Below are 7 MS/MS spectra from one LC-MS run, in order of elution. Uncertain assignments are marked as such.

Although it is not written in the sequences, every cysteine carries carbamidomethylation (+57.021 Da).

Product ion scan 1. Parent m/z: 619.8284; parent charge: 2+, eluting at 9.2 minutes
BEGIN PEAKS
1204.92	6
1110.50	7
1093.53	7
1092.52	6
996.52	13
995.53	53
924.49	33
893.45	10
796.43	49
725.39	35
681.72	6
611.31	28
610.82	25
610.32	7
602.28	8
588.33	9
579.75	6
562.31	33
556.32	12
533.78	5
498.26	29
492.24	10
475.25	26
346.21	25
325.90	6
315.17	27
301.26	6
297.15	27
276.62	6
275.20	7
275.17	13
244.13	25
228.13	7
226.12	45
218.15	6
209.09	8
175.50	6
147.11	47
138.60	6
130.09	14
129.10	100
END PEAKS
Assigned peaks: no ion series assigned
Sequences that fit: unknown
Neutral mass: 1237.642 Da

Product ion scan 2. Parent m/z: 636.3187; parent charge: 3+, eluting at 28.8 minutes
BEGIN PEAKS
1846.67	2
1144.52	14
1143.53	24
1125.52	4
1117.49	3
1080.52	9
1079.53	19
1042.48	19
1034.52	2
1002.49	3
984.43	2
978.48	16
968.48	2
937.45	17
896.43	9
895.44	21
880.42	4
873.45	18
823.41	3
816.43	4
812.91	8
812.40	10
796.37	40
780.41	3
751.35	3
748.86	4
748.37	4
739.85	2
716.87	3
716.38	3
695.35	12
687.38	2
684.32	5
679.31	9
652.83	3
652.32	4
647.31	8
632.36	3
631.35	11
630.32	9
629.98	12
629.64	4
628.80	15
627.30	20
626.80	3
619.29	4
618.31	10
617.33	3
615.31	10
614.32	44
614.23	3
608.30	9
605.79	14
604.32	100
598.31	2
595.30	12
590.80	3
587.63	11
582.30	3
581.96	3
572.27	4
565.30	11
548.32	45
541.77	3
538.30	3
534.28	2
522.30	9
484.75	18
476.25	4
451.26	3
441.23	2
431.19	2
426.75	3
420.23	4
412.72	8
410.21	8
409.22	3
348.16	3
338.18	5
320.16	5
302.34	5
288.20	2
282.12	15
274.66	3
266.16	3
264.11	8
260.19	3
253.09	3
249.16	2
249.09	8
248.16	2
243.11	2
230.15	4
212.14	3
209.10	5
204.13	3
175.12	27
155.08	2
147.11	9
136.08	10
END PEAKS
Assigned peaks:
| m/z | ion |
|---|---|
| 175.12 | y1 +R |
| 338.18 | y2 +Y |
| 451.26 | y3 +L |
| 548.32 | y4 +P |
| 274.66 | y4^2+ |
| 695.35 | y5 +M(ox) |
| 823.41 | y6 +Q |
| 880.42 | y7 +G |
| 937.45 | y8 +G |
| 684.32 | y12^2+ |
| 748.37 | y13^2+ +K |
| 812.40 | y14^2+ +K |
| 587.63 | y15^3+ +H |
| 282.12 | b3 +SGH |
| 410.21 | b4 +K |
| 538.30 | b5 +K |
| 420.23 | b8^2+ +PGF |
| 968.48 | b9 +E |
| 484.75 | b9^2+ |
| 541.77 | b11^2+ +GG |
| 605.79 | b12^2+ +Q |
| 679.31 | b13^2+ +M(ox) |
| 816.43 | y7-64 |
| 873.45 | y8-64 |
| 1002.49 | y9-64 |
| 626.80 | y11-18^2+ |
| 652.32 | y12-64^2+ |
| 739.85 | y13-17^2+ |
| 780.41 | y14-64^2+ |
| 264.11 | b3-18 |
| 614.32 | precursor-64^3+ |
| 629.64 | precursor-18^3+ |
| 629.98 | precursor-17^3+ |
| 243.11 | int. GGQ |
| 431.19 | int. PGFE |
| 136.08 | immonium Y |
| 627.30 | y11-18^2+ M+1 |
Sequences that fit:
1. SGHKKPGFEGGQM(ox)PLYR as its M+2 isotope (very strong)
Calculated mass: 1903.9363 Da; Neutral mass: 1905.934 Da (M+2 peak)

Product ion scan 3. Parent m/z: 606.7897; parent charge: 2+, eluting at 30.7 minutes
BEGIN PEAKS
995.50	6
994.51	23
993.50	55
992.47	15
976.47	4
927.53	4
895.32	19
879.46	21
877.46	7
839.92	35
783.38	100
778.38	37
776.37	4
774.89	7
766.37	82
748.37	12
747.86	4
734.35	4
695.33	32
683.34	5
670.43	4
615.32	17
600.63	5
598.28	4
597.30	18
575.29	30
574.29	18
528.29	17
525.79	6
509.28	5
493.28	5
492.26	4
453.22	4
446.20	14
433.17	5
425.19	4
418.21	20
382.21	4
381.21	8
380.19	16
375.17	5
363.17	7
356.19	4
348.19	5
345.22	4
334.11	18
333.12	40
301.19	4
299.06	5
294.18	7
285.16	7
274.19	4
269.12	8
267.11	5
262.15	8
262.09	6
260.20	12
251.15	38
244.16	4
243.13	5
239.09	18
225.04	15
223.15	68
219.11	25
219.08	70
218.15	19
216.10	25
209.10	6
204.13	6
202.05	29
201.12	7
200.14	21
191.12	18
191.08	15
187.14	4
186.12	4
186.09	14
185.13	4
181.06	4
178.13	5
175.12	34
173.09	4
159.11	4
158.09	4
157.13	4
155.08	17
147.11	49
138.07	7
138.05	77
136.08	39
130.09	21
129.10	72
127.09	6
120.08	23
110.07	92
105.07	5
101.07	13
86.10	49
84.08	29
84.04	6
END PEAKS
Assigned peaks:
| m/z | ion |
|---|---|
| 147.11 | y1 +K |
| 218.15 | y2 +A |
| 381.21 | y3 +Y |
| 509.28 | y4 +Q |
| 695.33 | y6 +GE |
| 766.37 | y7 +A |
| 879.46 | y8 +I |
| 993.50 | y9 +N |
| 219.08 | b2 +AM(ox) |
| 333.12 | b3 +N |
| 446.20 | b4 +I |
| 129.10 | y1-18 |
| 130.09 | y1-17 |
| 200.14 | y2-18 |
| 201.12 | y2-17 |
| 748.37 | y7-18 |
| 976.47 | y9-17 |
| 155.08 | b2-64 |
| 269.12 | b3-64 |
| 382.21 | b4-64 |
| 191.08 | a2 |
| 418.21 | a4 |
| 574.29 | precursor-64^2+ |
| 356.19 | int. NIAG |
| 363.17 | int. QYA |
| 375.17 | int. M(ox)NI |
| 84.04 | immonium E-18 |
| 84.08 | immonium K-17 |
| 86.10 | immonium L/I |
| 101.07 | immonium Q |
| 136.08 | immonium Y |
Sequences that fit:
1. AM(ox)NIAGEQYAK as its M+1 isotope (very strong)
Calculated mass: 1210.5652 Da; Neutral mass: 1211.565 Da (M+1 peak)

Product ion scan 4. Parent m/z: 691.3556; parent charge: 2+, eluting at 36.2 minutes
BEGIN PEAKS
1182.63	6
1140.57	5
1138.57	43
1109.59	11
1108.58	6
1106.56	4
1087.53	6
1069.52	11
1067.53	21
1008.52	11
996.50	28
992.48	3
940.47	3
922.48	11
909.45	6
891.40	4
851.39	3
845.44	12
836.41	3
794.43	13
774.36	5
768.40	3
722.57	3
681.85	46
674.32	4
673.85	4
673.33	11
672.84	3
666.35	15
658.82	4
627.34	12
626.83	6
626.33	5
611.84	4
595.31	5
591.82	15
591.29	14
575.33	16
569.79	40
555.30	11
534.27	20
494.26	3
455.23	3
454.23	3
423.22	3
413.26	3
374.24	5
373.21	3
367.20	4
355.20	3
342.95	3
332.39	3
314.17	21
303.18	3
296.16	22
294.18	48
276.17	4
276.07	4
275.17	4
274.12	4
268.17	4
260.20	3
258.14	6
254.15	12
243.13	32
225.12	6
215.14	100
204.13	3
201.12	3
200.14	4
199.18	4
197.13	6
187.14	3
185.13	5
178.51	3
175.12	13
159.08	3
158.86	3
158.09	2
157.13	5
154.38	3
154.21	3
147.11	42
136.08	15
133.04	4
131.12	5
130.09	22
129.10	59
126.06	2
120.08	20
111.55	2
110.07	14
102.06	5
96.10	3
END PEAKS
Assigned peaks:
| m/z | ion |
|---|---|
| 147.11 | y1 +K |
| 294.18 | y2 +F |
| 423.22 | y3 +E |
| 494.26 | y4 +A |
| 595.31 | y5 +T |
| 666.35 | y6 +A |
| 794.43 | y7 +K |
| 455.23 | y8^2+ +D |
| 996.50 | y9 +S |
| 1067.53 | y10 +A |
| 534.27 | y10^2+ |
| 1138.57 | y11 +A |
| 569.79 | y11^2+ |
| 626.33 | y12^2+ +I |
| 243.13 | b2 +EI |
| 314.17 | b3 +A |
| 1087.53 | b11 |
| 129.10 | y1-18 |
| 130.09 | y1-17 |
| 276.17 | y2-18 |
| 225.12 | b2-18 |
| 296.16 | b3-18 |
| 367.20 | b4-18 |
| 454.23 | b5-18 |
| 940.47 | b10-18 |
| 1069.52 | b11-18 |
| 102.06 | a1 |
| 215.14 | a2 |
| 681.85 | precursor-18^2+ |
| 157.13 | int. IA-28 |
| 159.08 | int. AS |
| 185.13 | int. IA |
| 200.14 | int. KA |
| 120.08 | immonium F |
| 626.83 | y12^2+ M+1 |
Sequences that fit:
1. EIAASDKATAEFK as its M+1 isotope (very strong)
Calculated mass: 1379.6933 Da; Neutral mass: 1380.697 Da (M+1 peak)

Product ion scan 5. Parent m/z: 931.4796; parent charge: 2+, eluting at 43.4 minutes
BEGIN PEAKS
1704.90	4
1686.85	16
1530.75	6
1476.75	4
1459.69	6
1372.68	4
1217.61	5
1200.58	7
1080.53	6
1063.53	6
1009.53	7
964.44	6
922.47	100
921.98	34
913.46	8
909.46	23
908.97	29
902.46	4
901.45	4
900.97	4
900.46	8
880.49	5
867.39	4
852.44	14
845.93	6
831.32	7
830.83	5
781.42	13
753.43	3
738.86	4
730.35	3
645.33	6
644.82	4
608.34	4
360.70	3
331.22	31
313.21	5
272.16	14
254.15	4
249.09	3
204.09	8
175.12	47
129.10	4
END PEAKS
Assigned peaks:
| m/z | ion |
|---|---|
| 175.12 | y1 +R |
| 331.22 | y2 +R |
| 852.44 | y6 |
| 1080.53 | y8 +VE |
| 1217.61 | y9 +H |
| 644.82 | y10^2+ +A |
| 738.86 | y12^2+ +ST |
| 845.93 | y14^2+ +TI |
| 902.46 | y15^2+ +I |
| 272.16 | b3 +GIT |
| 781.42 | b8 |
| 880.49 | b9 +V |
| 1009.53 | b10 +E |
| 1530.75 | b14 |
| 1686.85 | b15 +R |
| 313.21 | y2-18 |
| 964.44 | y7-17 |
| 1063.53 | y8-17 |
| 1200.58 | y9-17 |
| 1372.68 | y11-17 |
| 1459.69 | y12-17 |
| 730.35 | y12-17^2+ |
| 254.15 | b3-18 |
| 753.43 | a8 |
| 921.98 | precursor-18^2+ |
| 922.47 | precursor-17^2+ |
Sequences that fit:
1. GITISTAHVEYQTERR as its M+1 isotope (very strong)
Calculated mass: 1859.9490 Da; Neutral mass: 1860.945 Da (M+1 peak)

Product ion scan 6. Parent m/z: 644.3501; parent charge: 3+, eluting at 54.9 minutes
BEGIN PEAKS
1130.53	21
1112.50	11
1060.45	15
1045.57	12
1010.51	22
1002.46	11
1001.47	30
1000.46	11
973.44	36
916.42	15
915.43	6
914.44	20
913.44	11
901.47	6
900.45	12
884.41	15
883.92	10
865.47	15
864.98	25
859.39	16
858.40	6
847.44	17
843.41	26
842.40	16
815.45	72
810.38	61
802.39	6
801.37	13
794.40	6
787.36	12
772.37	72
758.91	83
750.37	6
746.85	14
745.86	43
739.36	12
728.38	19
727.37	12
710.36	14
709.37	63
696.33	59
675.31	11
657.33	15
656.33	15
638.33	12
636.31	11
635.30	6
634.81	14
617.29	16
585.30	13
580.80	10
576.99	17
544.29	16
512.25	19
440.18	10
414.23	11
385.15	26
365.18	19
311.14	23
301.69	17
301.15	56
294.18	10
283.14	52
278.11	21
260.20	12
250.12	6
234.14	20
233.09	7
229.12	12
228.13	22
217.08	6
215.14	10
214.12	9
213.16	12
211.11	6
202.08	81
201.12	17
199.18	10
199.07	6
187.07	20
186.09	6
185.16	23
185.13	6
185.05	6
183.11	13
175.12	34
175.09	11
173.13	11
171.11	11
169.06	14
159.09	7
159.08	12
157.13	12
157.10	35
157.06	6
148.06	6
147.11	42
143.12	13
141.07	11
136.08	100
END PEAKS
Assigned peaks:
| m/z | ion |
|---|---|
| 175.12 | y1 +R |
| 301.69 | y5^2+ |
| 580.80 | y10^2+ |
| 709.37 | y12^2+ +KE |
| 758.91 | y13^2+ +V |
| 815.45 | y14^2+ +I |
| 864.98 | y15^2+ +V |
| 202.08 | b2 +SN |
| 301.15 | b3 +V |
| 414.23 | b4 +I |
| 185.05 | b2-17 |
| 283.14 | b3-18 |
| 656.33 | b12-17^2+ |
| 638.33 | precursor-17^3+ |
Sequences that fit:
1. SNVIVKENESLDSALRR as its M+1 isotope (strong)
Calculated mass: 1929.0280 Da; Neutral mass: 1930.028 Da (M+1 peak)

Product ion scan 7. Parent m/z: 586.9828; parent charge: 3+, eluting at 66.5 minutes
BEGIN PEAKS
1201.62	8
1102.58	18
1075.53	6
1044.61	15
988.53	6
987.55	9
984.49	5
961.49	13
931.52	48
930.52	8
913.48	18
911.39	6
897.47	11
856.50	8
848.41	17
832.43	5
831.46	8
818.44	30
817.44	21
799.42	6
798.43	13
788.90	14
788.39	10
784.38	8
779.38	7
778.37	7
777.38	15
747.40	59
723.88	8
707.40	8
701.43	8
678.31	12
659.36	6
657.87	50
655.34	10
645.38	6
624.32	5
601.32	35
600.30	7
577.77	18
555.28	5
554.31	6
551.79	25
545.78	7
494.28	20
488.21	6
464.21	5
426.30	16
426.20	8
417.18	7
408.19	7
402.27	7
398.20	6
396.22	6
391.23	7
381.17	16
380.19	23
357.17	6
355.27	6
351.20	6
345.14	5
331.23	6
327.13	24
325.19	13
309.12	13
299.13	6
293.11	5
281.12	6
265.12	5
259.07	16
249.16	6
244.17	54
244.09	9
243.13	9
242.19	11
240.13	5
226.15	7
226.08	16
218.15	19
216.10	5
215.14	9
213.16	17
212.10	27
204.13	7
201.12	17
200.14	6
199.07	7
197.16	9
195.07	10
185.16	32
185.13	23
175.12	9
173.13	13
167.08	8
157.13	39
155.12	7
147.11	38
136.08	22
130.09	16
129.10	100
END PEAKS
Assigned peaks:
| m/z | ion |
|---|---|
| 147.11 | y1 +K |
| 218.15 | y2 +A |
| 331.23 | y3 +I |
| 402.27 | y4 +A |
| 817.44 | y8 |
| 930.52 | y9 +L |
| 987.55 | y10 +G |
| 494.28 | y10^2+ |
| 1102.58 | y11 +D |
| 551.79 | y11^2+ |
| 1201.62 | y12 +V |
| 601.32 | y12^2+ |
| 657.87 | y13^2+ +I |
| 707.40 | y14^2+ +V |
| 244.09 | b2 +EN |
| 345.14 | b3 +T |
| 129.10 | y1-18 |
| 130.09 | y1-17 |
| 200.14 | y2-18 |
| 201.12 | y2-17 |
| 226.08 | b2-18 |
| 327.13 | b3-18 |
| 426.20 | b4-18 |
| 216.10 | a2 |
| 818.44 | y8 M+1 |
| 931.52 | y9 M+1 |
Sequences that fit:
1. ENTVIVDGLGDKDAIAK as its M+1 isotope (very strong)
Calculated mass: 1756.9207 Da; Neutral mass: 1757.927 Da (M+1 peak)

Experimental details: Digested with trypsin.